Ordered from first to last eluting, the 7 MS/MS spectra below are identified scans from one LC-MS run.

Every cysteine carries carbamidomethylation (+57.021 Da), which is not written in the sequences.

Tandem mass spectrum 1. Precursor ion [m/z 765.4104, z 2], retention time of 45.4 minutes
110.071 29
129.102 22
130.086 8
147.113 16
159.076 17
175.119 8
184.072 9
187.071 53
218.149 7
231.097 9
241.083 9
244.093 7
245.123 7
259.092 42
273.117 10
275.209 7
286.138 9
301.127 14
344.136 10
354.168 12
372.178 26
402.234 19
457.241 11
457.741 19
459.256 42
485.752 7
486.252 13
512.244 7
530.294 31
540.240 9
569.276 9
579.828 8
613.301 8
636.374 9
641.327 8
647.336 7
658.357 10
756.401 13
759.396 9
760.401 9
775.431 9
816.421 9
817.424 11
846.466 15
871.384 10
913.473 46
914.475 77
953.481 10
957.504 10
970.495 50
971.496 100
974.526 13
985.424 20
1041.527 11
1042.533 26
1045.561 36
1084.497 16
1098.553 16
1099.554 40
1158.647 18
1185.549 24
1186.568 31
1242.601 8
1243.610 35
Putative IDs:
1. EEILAQAKENEKK: 0.99
Molecular formula: C65H112N18O24
Matched intensity: 24%
Cleavages seen: 9 of 12
Measured neutral mass: 1528.806 Da
Residues whose order the peaks leave open: E9-E11
Peak annotations: {"259.092": "b2", "1045.561": "y9", "372.178": "b3", "129.102": "y1-H2O", "1158.647": "y10", "147.113": "y1", "846.466": "y7", "756.401": "precursor-H2O(2+)", "974.526": "y8", "354.168": "b3-H2O", "457.241": "int(QAKE)", "957.504": "y8-NH3", "231.097": "a2", "636.374": "y11(2+)", "241.083": "b2-H2O", "775.431": "y6", "579.828": "y10(2+)", "130.086": "y1-NH3", "275.209": "y2", "647.336": "y5"}
Likely co-fragmented peptide: GEVGSGAGPGTQAGPSAK/2 at m/z 764.37, with b2 187.071, y2 218.149, b3 286.138, y4 402.234, y5 459.256, y6 530.294, y7 658.357, y8 759.396, y9 816.421, y10 913.473, y11 970.495, y12 1041.527, y13 1098.553, y15 1242.601

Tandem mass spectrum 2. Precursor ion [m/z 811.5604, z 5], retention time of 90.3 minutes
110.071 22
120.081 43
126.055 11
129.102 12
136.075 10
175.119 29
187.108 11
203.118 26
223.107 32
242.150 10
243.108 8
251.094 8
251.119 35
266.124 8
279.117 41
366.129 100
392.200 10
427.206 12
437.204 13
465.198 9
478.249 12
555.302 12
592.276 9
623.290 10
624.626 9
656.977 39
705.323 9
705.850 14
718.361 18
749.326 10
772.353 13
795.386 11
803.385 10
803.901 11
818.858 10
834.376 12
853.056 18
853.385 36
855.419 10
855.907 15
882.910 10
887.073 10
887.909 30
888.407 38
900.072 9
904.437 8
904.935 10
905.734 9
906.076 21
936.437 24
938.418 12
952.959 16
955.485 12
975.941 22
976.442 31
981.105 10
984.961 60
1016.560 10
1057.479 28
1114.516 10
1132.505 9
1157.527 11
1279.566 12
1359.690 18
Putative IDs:
1. FMIQGGDFSNQNGTGGESIYGEKFEDENFHYKHDR: 0.90
Molecular formula: C177H249N49O60S
Matched intensity: 42%
Cleavages seen: 16 of 34
Measured neutral mass: 4052.766 Da
Residues whose order the peaks leave open: F1-M2, Q4-D7, F8-N12, G13-T14, G15-E17, S18-I19, G21-E22, F24-D26, E27-F29, H33-D34
Peak annotations: {"120.081": "imm F", "279.117": "b2", "853.385": "y21(3+) 13C", "251.119": "a2", "976.442": "y15(2+) 13C", "175.119": "y1", "1057.479": "y16(2+)", "975.941": "y15(2+)", "110.071": "imm H", "906.076": "y23(3+) 13C", "853.056": "y21(3+)", "718.361": "y5", "427.206": "y3", "938.418": "y14-H2O(2+)", "555.302": "y4", "1157.527": "y18(2+)", "749.326": "b7", "818.858": "y12(2+)", "855.419": "y6", "136.075": "imm Y", "882.910": "y13(2+)", "392.200": "b3", "623.290": "y9(2+)", "705.323": "y16(3+)", "905.734": "y23(3+)", "243.108": "int(QGG)"}

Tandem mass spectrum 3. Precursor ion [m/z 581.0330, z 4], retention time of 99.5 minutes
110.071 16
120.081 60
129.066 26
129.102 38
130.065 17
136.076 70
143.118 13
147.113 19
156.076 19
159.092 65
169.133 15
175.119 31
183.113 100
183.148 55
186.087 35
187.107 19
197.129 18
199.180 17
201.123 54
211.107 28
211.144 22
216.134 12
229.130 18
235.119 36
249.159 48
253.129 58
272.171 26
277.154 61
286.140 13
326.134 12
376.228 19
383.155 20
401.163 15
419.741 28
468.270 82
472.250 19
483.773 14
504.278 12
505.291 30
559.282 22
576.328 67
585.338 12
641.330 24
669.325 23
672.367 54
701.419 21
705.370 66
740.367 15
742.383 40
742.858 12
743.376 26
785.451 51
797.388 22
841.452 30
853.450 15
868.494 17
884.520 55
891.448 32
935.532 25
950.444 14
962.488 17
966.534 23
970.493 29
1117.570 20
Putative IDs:
1. EVDGLDVSKEGTEAWEAAMKR: 0.90
Molecular formula: C98H157N27O36S
Matched intensity: 24%
Cleavages seen: 8 of 20
Measured neutral mass: 2320.103 Da
Residues whose order the peaks leave open: E1-G4, L5-V7, S8-E13, A18-K20
Peak annotations: {"576.328": "y5", "705.370": "y6", "159.092": "imm W", "201.123": "a2", "891.448": "y7", "175.119": "y1", "505.291": "y4", "211.107": "b2-H2O", "797.388": "y14(2+)", "383.155": "b4-H2O", "962.488": "y8", "401.163": "b4", "286.140": "int(DGL)", "326.134": "b3-H2O"}
Likely co-fragmented peptide: IYVISLAEPR/2 at m/z 580.84, with y2 272.171, b2 277.154, y4 472.250, y5 585.338, y6 672.367, y7 785.451, y8 884.520

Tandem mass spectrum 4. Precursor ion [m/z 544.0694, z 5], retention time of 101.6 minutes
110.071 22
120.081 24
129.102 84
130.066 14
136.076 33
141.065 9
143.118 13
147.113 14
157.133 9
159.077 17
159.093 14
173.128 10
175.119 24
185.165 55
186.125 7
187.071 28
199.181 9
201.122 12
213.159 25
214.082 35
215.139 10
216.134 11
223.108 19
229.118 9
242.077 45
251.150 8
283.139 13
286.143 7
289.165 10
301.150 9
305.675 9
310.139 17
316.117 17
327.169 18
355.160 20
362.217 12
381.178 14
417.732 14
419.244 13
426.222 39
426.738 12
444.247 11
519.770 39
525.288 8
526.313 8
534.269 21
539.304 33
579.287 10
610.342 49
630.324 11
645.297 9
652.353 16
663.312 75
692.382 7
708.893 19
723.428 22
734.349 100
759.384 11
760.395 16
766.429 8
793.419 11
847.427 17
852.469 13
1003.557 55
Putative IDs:
1. SKLDWESFKEEEGIGEELAIHNR: 0.99
Molecular formula: C119H182N32O41
Matched intensity: 27%
Cleavages seen: 11 of 22
Measured neutral mass: 2715.311 Da
Residues whose order the peaks leave open: S1-K2, L3-D4, E6-I14, G15-E16
Peak annotations: {"610.342": "y5", "519.770": "y9(2+)", "426.222": "y3", "539.304": "y4", "175.119": "y1", "120.081": "imm F", "723.428": "y6", "110.071": "imm H", "159.093": "imm W", "417.732": "y7-H2O(2+)", "852.469": "y7", "426.738": "y7(2+)", "362.217": "y6(2+)", "630.324": "b5", "444.247": "b4", "216.134": "b2", "289.165": "y2", "305.675": "y5(2+)"}

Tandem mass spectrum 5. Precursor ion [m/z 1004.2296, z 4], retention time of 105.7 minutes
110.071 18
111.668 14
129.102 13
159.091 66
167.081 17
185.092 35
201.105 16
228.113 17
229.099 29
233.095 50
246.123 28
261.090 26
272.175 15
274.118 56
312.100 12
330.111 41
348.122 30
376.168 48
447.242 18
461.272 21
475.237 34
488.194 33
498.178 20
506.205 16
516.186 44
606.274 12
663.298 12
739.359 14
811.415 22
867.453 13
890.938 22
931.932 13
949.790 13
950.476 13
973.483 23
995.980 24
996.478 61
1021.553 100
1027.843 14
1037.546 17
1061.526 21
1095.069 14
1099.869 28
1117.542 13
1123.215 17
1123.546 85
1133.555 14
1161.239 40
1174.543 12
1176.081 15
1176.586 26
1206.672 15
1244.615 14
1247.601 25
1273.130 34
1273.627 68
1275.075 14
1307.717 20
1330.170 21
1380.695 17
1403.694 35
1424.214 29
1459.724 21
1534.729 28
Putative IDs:
1. EMSWIADTYASTIGHYDINAHACVTGKPISQGGIHGR: 0.90
Molecular formula: C174H265N51O55S2
Matched intensity: 35%
Cleavages seen: 10 of 36
Measured neutral mass: 4012.889 Da
Residues whose order the peaks leave open: E1-M2, W4-I5, A6-I13, Y16-V24, G26-K27, P28-I29, S30-R37
Peak annotations: {"1021.553": "y10", "1273.627": "y24(2+) 13C", "159.091": "imm W", "233.095": "a2", "516.186": "b4-H2O", "330.111": "b3-H2O", "1273.130": "y24(2+)", "348.122": "b3", "1176.586": "y22(2+) 13C", "261.090": "b2", "811.415": "y8", "1307.717": "y13", "110.071": "imm H", "1123.215": "y32(3+)", "1176.081": "y22(2+)", "1206.672": "y12", "1244.615": "y23(2+)"}

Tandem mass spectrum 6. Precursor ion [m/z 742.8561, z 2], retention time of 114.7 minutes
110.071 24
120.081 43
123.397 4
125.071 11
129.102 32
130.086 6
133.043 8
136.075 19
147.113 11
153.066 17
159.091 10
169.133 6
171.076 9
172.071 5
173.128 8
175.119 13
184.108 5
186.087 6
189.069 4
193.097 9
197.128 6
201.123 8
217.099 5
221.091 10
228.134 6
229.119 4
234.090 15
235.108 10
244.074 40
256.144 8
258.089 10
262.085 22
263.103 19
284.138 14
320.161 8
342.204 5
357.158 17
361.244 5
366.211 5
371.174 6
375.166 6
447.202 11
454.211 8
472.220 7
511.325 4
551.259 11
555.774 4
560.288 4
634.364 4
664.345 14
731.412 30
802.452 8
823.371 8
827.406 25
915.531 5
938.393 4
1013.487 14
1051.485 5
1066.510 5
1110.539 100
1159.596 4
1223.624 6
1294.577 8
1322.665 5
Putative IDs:
1. CTIPWYIMTSGR: 0.99
Molecular formula: C66H101N17O18S2
Matched intensity: 49%
Cleavages seen: 7 of 11
Measured neutral mass: 1483.698 Da
Residues whose order the peaks leave open: C1-T2, M8-G11
Peak annotations: {"1110.539": "y9", "244.074": "b2-H2O", "827.406": "y7", "262.085": "b2", "136.075": "imm Y", "357.158": "b3-H2O", "234.090": "a2", "284.138": "int(PW)", "1013.487": "y8", "664.345": "y6", "175.119": "y1", "447.202": "int(PWY)", "551.259": "y5", "159.091": "imm W", "256.144": "int(PW-CO)", "454.211": "b4-H2O", "133.043": "a1", "472.220": "b4", "1223.624": "y10", "375.166": "b3", "560.288": "int(IPWY)", "555.774": "y9(2+)"}
Likely co-fragmented peptide: FDVQSSLKYEDLAPCITLK/3 at m/z 743.05, with y1 147.113, b2 263.103, y3 361.244, y6 731.412, y7 802.452, y8 915.531, y10 1159.596, y11 1322.665

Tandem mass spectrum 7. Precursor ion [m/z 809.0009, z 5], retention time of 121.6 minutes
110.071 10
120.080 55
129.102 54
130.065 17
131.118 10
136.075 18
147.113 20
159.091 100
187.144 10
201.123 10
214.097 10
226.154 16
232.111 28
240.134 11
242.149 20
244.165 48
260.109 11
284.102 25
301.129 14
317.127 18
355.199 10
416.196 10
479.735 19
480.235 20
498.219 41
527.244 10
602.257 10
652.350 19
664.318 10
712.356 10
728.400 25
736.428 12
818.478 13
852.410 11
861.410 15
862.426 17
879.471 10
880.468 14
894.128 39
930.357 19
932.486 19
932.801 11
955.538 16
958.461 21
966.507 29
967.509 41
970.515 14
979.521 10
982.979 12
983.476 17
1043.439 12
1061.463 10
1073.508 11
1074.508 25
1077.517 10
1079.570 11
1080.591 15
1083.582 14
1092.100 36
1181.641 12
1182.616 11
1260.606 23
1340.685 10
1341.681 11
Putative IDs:
1. CVGVGESDGSIWNPDGIDPKELEDFKLQHGSILGFPK: 0.90
Molecular formula: C180H274N46O58S
Matched intensity: 57%
Cleavages seen: 14 of 36
Measured neutral mass: 4039.968 Da
Residues whose order the peaks leave open: C1-V2, G5-E6, S7-I11, W12-N13, P14-D18, P19-K20, E21-D24, F25-L27, G30-F35
Peak annotations: {"159.091": "imm W", "120.080": "imm F", "129.102": "y1-H2O", "244.165": "y2", "498.219": "int(PDGID)", "894.128": "y24(3+)", "1092.100": "y19(2+)", "232.111": "a2", "728.400": "y19(3+)", "242.149": "int(LQ)", "147.113": "y1", "930.357": "b10-H2O", "317.127": "b3", "955.538": "y9", "226.154": "y2-H2O", "301.129": "int(WN)", "970.515": "y17-H2O(2+)", "1083.582": "y10", "818.478": "y8", "736.428": "y13(2+)", "1043.439": "b11-H2O", "260.109": "b2", "602.257": "b6", "979.521": "y17(2+)", "201.123": "int(SI)", "1061.463": "b11", "110.071": "imm H", "355.199": "int(PKE)", "416.196": "b4", "1340.685": "y24(2+)"}

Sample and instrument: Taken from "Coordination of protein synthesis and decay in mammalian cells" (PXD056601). Species: Mus musculus. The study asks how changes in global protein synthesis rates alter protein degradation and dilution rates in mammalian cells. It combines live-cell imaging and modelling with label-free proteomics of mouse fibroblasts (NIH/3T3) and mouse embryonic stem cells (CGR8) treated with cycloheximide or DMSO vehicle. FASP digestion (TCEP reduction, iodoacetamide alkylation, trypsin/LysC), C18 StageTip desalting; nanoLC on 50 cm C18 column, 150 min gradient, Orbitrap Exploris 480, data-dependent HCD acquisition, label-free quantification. Proteins were cut into peptides with trypsin. Fragmentation: HCD; instrument: Orbitrap Exploris 480.